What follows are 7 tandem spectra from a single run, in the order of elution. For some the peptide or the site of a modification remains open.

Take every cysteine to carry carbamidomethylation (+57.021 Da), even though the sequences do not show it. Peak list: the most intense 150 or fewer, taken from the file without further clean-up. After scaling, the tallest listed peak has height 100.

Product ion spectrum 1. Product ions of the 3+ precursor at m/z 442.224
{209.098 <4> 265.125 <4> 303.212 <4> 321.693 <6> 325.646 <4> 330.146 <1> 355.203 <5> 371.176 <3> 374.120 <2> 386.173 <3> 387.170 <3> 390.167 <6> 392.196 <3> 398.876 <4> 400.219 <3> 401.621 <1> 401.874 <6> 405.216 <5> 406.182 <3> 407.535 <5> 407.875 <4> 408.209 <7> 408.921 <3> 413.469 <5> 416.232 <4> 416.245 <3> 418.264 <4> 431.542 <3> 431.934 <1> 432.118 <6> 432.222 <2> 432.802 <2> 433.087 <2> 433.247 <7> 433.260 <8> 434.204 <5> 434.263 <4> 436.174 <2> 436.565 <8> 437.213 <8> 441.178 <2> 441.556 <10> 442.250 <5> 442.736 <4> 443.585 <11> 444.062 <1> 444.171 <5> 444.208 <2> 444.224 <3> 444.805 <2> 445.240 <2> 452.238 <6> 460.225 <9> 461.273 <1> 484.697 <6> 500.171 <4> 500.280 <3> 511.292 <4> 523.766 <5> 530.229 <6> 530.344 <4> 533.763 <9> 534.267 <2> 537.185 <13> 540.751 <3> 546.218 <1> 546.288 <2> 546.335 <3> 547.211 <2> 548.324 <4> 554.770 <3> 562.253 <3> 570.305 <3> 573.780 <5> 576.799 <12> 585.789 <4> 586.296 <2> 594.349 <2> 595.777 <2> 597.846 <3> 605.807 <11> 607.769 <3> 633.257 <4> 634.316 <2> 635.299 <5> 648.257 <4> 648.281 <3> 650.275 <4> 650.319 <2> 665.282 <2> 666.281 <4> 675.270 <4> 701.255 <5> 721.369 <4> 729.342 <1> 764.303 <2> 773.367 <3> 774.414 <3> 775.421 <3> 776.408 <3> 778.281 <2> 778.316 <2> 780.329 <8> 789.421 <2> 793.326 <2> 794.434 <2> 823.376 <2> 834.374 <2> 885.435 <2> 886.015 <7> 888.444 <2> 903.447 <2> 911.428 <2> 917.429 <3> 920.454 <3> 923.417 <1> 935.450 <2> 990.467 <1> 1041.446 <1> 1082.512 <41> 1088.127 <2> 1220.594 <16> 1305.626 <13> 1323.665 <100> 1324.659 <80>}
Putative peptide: no peptide assigned

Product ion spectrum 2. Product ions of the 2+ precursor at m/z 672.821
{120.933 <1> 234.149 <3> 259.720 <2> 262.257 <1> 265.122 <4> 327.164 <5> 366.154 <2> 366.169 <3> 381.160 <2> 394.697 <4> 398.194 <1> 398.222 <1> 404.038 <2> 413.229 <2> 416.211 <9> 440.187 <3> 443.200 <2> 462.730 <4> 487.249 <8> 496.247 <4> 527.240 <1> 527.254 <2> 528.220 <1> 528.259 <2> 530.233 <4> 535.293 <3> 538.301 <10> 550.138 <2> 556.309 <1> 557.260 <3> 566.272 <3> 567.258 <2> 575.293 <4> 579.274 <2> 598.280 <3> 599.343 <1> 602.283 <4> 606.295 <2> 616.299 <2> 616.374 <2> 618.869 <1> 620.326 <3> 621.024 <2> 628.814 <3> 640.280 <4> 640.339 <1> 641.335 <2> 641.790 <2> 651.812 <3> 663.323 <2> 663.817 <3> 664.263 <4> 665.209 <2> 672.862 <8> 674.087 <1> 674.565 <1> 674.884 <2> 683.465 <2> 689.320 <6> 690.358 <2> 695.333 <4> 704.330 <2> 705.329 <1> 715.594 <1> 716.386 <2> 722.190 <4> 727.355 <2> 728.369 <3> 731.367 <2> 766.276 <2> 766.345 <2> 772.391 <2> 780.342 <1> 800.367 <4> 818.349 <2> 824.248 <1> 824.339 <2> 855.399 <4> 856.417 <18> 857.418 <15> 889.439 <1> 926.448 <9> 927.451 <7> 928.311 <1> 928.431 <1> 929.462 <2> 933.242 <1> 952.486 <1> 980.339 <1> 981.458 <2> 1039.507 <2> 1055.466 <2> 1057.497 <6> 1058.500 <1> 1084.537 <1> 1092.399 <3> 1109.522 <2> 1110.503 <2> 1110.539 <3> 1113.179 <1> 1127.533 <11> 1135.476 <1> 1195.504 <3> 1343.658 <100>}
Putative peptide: unidentified

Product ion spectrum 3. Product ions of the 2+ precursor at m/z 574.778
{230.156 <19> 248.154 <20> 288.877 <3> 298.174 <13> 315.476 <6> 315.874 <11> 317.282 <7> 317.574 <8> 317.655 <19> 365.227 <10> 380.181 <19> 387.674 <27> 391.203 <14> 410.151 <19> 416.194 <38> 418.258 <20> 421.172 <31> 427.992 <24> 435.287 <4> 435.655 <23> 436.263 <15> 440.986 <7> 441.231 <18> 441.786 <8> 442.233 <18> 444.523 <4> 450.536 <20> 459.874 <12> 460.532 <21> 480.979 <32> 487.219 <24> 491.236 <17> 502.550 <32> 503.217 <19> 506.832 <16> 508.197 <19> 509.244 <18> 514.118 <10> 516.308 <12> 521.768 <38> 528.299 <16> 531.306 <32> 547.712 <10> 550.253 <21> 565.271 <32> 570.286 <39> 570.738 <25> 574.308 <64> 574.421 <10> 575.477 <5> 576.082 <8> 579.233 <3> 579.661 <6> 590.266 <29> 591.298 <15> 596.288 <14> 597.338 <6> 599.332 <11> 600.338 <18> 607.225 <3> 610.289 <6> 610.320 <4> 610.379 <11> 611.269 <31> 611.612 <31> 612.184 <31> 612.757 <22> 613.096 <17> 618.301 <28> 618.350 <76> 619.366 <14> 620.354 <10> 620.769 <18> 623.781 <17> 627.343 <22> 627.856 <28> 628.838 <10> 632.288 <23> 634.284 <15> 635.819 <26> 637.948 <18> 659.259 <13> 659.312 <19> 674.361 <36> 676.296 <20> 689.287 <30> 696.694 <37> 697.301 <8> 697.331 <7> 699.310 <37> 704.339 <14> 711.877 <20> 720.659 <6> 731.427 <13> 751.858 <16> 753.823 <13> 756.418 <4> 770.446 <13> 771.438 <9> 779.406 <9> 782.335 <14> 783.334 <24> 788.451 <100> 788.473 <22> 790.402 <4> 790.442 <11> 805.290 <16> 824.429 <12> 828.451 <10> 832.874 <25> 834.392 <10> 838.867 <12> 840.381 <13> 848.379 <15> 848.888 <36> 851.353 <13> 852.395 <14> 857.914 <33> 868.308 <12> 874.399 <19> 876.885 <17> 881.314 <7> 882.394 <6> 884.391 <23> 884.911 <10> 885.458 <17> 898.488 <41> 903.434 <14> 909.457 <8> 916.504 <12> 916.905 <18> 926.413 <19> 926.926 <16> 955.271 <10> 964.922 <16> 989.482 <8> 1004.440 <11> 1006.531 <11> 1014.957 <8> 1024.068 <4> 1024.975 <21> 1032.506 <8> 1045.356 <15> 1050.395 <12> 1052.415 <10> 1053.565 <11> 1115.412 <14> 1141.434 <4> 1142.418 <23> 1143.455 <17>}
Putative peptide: no peptide assigned

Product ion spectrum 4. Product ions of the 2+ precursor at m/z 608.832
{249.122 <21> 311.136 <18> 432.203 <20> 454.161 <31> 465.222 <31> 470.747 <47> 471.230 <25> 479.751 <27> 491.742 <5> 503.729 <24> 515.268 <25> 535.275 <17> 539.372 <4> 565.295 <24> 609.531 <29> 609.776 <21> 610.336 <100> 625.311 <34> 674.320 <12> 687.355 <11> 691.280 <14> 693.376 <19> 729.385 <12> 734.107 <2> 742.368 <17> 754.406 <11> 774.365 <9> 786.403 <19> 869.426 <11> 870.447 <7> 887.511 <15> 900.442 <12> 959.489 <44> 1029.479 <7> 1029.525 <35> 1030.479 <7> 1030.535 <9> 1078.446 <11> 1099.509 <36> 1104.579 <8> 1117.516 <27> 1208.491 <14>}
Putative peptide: none found

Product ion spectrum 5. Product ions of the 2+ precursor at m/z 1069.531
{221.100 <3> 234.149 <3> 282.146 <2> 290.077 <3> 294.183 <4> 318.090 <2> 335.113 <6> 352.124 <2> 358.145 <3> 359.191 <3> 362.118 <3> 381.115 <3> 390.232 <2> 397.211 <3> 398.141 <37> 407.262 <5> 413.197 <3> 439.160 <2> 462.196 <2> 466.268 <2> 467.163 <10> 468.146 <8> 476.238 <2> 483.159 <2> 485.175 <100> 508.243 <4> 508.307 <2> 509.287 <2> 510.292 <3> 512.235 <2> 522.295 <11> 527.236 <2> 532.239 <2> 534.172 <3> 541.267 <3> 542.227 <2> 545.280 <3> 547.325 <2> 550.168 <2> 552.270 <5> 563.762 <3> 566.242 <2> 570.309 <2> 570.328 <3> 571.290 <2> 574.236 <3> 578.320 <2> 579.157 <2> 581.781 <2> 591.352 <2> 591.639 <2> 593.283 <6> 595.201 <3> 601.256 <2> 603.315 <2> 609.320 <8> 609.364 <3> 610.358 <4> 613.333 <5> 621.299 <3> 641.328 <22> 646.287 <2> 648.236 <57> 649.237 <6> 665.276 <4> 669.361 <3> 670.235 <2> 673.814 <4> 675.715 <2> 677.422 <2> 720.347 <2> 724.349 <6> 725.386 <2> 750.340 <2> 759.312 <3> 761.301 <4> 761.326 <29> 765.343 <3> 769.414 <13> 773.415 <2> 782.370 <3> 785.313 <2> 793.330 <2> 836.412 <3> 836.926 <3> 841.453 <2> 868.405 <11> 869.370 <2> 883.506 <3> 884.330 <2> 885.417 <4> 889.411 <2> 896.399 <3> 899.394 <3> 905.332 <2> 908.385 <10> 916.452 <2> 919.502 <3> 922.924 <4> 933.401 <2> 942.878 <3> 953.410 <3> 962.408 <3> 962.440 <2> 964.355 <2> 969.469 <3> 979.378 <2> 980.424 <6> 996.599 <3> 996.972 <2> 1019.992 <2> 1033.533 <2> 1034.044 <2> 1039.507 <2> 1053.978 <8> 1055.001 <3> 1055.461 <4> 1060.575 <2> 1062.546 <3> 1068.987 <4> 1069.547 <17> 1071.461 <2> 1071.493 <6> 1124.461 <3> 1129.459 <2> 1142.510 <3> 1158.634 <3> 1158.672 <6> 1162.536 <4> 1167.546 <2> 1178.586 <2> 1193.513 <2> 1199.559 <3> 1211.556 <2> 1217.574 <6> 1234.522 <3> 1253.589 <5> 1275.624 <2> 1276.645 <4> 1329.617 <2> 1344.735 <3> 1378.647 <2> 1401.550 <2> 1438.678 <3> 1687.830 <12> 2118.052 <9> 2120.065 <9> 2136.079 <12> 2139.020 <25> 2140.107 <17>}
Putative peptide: unassigned

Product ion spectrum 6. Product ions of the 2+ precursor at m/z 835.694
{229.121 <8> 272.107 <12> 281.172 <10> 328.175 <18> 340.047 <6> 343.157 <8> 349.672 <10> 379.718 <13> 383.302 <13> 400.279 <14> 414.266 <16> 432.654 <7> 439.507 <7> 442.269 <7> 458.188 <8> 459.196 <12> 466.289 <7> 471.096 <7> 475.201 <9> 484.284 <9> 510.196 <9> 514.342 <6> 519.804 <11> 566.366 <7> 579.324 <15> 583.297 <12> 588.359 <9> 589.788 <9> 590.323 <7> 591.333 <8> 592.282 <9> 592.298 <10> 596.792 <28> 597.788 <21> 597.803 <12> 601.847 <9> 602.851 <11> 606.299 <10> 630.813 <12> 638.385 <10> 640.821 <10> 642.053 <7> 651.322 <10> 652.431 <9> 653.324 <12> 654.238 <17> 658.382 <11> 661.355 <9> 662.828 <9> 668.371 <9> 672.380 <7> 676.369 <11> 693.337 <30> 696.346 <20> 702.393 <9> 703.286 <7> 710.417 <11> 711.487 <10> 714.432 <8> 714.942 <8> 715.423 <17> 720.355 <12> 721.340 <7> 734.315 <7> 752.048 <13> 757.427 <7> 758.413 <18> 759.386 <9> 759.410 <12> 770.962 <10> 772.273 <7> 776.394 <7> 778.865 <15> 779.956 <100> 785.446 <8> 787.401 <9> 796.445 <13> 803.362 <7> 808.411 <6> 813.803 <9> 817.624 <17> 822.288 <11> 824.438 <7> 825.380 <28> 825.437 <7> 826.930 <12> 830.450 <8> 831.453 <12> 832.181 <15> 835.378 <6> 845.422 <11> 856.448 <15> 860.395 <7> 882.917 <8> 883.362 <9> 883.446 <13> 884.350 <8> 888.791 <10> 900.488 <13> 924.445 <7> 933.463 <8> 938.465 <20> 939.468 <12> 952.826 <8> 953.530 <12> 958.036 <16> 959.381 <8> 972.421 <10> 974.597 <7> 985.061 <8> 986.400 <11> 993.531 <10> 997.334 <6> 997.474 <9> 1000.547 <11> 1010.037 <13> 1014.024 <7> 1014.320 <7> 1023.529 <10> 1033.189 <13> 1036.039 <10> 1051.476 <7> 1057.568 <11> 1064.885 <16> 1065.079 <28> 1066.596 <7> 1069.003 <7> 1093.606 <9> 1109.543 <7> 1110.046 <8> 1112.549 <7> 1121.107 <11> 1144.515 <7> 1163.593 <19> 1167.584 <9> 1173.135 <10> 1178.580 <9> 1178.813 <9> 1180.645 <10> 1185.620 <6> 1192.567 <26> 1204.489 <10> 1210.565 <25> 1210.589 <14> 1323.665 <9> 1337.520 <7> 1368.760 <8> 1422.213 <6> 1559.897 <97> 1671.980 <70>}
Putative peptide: unassigned

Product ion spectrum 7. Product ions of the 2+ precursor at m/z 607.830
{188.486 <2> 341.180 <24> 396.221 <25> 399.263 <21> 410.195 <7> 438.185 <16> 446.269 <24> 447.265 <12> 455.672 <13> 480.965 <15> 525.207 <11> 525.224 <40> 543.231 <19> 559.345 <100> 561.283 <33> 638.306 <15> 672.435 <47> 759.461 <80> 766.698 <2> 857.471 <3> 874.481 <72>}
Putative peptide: unidentified

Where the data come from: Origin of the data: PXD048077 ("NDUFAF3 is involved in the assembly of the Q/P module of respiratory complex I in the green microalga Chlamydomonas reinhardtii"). Taxon: Chlamydomonas reinhardtii. Experimental condition: material: purified mitochondria; extract: immunoprecipitation eluate. The peptides come from proteins digested with trypsin. Instrument used: Q Exactive.